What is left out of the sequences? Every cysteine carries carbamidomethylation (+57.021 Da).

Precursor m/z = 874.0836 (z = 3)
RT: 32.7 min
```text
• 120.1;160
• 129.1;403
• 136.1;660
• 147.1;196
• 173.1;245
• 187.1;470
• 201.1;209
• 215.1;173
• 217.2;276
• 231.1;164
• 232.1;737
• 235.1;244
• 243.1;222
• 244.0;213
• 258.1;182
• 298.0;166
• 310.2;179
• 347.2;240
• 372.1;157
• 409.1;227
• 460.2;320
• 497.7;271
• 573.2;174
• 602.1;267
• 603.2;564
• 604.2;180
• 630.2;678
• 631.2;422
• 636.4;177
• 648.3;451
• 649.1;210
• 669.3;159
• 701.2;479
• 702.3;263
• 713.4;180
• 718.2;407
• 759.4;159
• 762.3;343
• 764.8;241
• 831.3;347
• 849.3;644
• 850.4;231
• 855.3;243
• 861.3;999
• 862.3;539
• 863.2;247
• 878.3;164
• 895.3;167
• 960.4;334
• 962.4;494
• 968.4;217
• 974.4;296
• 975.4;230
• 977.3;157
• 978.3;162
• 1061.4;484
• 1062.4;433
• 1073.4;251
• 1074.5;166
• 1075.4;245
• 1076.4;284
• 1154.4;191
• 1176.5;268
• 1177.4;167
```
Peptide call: MLNSTSNFVVESSYSICAGLIDGR - 0.90
Chemical formula: C111H178N30O39S2 | Monoisotopic mass: 2619.2309 Da | Cleavages seen: 11 of 23 | Taxon: Drosophila melanogaster | Residues whose order the peaks leave open: M1-F8, E11-Y14, G23-R24
Assignments:
861.3 → y8
232.1 → y2
630.2 → y6
136.1 → imm Y
862.3 → y8 isotope
1061.4 → y10
701.2 → y7
960.4 → b17(2+)
460.2 → y4
974.4 → y9
1076.4 → b10-NH3
702.3 → y7 isotope
1075.4 → b10-H2O
764.8 → y14(2+)
347.2 → y3
975.4 → y9 isotope
573.2 → y5
895.3 → b8
878.3 → b8-NH3
120.1 → imm F
977.3 → b9-NH3

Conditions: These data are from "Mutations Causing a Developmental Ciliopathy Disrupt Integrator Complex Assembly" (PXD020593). The study covers Drosophila melanogaster and Homo sapiens. Protein cleavage by trypsin. For these measurements the instrument was Orbitrap Fusion. Fragment m/z values are accurate only to about 0.5.